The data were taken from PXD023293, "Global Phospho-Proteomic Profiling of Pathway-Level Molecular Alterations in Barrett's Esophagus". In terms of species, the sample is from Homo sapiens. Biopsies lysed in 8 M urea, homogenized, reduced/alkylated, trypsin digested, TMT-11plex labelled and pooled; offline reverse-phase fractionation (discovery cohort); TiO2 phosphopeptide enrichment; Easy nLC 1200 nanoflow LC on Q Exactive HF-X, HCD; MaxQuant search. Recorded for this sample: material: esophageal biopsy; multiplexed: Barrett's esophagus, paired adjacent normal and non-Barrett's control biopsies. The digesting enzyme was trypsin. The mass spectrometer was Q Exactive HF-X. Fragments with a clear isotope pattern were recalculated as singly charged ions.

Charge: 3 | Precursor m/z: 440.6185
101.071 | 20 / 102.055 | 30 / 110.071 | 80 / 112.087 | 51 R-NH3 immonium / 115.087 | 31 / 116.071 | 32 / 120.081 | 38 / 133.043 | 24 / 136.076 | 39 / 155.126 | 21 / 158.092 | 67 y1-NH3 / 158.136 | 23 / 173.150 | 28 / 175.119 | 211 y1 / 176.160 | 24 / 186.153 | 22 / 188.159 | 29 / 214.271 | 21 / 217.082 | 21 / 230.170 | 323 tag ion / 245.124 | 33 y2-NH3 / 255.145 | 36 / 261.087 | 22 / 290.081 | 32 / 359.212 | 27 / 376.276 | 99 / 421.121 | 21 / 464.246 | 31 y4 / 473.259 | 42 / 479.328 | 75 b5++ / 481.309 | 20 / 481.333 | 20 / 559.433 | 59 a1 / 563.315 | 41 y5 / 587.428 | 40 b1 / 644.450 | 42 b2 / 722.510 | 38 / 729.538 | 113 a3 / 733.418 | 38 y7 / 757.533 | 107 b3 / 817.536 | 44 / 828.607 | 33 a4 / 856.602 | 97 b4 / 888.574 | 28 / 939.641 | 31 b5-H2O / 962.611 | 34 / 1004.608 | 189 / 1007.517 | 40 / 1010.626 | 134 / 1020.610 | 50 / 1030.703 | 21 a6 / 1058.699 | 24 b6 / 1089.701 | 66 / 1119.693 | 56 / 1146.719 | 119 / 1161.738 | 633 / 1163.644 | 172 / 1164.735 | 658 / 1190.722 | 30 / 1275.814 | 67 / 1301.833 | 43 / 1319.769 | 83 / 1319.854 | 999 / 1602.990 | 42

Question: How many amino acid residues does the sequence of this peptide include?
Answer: The peptide has 8 residues.

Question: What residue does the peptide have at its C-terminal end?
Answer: That is arginine (R).

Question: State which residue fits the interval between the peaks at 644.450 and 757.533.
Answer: The interval measures 113.083 and matches leucine or isoleucine (L/I), residue mass 113.084.

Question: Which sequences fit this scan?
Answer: [TMT6plex]-K[TMT6plex]GIVTTSR (confidence 99%)